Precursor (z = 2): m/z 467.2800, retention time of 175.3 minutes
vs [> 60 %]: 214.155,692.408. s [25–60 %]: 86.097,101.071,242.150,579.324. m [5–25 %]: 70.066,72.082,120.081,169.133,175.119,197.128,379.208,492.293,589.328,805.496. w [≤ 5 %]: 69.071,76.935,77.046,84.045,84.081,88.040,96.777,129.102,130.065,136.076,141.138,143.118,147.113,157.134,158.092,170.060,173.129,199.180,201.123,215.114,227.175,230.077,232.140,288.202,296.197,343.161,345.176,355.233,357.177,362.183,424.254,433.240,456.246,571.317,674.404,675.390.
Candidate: (cam)-ALLSIFGR
Est. probability: 85%
Chemical formula: C43H72N12O11 | Calculated monoisotopic mass: 932.5444 Da | Error: +1.2 ppm | Matched intensity: 80% | Bonds covered: 7 of 7 | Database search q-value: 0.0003 | Neutral mass: 932.545 Da | Order taken from the database: none
Peaks accounted for: 86.097 = imm L/I, 101.071 = a1, 120.081 = imm F, 158.092 = y1-NH3, 173.129 = int(LS-CO), 175.119 = y1, 199.180 = int(LL-CO), 201.123 = int(LS), 214.155 = a2, 215.114 = y2-NH3, 227.175 = int(LL), 232.140 = y2, 242.150 = b2, 355.233 = b3, 362.183 = y3-NH3, 379.208 = y3, 424.254 = b4-H2O, 492.293 = y4, 579.324 = y5, 674.404 = y6-H2O, 692.408 = y6, 805.496 = y7

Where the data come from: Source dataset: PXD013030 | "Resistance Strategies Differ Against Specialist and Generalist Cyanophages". The sample was digested using trypsin. Run on Q Exactive, fragmented with HCD.